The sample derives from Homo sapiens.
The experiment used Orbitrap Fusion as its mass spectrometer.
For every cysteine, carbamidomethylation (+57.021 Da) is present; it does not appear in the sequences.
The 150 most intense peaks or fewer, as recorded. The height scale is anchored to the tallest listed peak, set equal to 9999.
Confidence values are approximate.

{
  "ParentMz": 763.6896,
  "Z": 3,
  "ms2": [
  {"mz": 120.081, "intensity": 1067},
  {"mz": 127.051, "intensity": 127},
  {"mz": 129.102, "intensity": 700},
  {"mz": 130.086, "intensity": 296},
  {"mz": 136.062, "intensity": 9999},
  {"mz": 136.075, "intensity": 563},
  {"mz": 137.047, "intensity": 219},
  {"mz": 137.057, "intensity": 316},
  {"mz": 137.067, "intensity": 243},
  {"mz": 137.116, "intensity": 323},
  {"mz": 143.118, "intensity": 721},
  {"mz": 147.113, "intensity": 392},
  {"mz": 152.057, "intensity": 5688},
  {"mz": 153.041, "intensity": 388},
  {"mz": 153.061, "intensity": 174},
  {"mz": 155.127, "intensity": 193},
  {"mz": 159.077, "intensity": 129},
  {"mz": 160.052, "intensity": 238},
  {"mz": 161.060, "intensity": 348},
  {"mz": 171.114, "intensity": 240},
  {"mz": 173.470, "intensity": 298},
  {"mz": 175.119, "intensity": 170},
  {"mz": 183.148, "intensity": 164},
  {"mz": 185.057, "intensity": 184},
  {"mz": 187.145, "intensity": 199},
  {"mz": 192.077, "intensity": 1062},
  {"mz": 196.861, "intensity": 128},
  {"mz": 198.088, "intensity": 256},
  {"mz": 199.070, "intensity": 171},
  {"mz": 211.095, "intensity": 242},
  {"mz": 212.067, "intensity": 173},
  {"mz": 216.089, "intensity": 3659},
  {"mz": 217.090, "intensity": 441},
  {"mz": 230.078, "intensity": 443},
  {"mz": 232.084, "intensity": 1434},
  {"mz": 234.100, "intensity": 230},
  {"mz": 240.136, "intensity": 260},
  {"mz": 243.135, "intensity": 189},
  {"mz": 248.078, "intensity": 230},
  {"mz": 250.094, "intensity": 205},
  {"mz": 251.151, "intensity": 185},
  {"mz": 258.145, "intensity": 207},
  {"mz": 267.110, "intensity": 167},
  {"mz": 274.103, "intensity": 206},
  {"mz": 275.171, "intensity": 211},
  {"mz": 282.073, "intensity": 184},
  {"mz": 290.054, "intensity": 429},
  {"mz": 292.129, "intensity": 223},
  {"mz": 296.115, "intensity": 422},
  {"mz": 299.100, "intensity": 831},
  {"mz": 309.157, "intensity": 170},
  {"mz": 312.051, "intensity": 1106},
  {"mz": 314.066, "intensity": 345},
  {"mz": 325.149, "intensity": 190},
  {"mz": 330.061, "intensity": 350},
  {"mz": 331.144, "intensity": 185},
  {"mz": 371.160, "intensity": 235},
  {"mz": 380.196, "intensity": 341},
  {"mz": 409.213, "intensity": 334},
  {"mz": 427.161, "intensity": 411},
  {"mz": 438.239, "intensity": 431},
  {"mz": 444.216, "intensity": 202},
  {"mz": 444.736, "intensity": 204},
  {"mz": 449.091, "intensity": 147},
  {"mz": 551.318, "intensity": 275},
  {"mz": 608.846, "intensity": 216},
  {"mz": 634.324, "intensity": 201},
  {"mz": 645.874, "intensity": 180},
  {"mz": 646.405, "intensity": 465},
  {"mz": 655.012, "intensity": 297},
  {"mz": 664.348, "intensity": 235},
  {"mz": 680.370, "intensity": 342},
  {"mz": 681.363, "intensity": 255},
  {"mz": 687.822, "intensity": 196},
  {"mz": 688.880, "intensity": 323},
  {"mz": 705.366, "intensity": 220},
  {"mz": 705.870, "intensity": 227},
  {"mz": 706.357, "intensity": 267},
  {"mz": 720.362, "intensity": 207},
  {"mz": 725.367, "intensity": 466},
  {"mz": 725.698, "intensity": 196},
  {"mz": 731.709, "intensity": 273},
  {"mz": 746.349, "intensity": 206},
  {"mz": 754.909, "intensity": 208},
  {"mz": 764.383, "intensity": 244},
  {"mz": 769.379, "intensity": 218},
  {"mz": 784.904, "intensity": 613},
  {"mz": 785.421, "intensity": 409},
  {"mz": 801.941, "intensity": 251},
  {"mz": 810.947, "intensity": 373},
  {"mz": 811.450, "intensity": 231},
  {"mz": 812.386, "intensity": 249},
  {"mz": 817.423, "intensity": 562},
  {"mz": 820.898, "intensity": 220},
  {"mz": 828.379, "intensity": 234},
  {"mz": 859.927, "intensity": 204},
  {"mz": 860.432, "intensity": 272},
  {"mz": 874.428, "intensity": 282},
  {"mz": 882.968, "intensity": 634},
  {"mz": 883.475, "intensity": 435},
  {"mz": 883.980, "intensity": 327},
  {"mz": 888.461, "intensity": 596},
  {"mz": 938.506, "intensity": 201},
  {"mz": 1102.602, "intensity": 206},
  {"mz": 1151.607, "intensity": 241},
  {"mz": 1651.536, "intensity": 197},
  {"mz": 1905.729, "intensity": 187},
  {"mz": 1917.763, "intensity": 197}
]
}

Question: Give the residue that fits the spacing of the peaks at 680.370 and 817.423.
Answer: A difference of 137.053 is observed; it matches histidine (H), residue mass 137.059.

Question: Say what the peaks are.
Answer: 147.113 -> y1 +K; 275.171 -> y2 +Q; 438.239 -> y3 +Y; 551.318 -> y4 +I; 680.370 -> y5 +E; 817.423 -> y6 +H; 409.213 -> y6++; 888.461 -> y7 +A; 444.736 -> y7++; 1102.602 -> y9 +TI; 784.904 -> y13++; 882.968 -> y15++ +PV; 230.078 -> b2 +DN; 129.102 -> y1-H2O; 130.086 -> y1-NH3; 258.145 -> y2-NH3; 938.506 -> y16-NH3++; 212.067 -> b2-H2O; 299.100 -> b3-H3PO4; 427.161 -> b4-H3PO4; 687.822 -> b13-H3PO4++; 820.898 -> b15-H3PO4++; 136.075 -> Imm-Y; 681.363 -> y5 M+1; 883.475 -> y15++ M+1; 883.980 -> y15++ M+2

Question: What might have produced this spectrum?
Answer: DNS(ph)QPVHLESTIAHEIYQK
Confidence: 0.95

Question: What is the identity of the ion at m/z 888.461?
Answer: The signal at m/z 888.461 corresponds to y7, namely the last 7 residues (AHEIYQK), charge 1+.

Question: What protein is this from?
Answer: Abnormal spindle-like microcephaly-associated protein (ASPM, Q8IZT6), residues 346 to 364.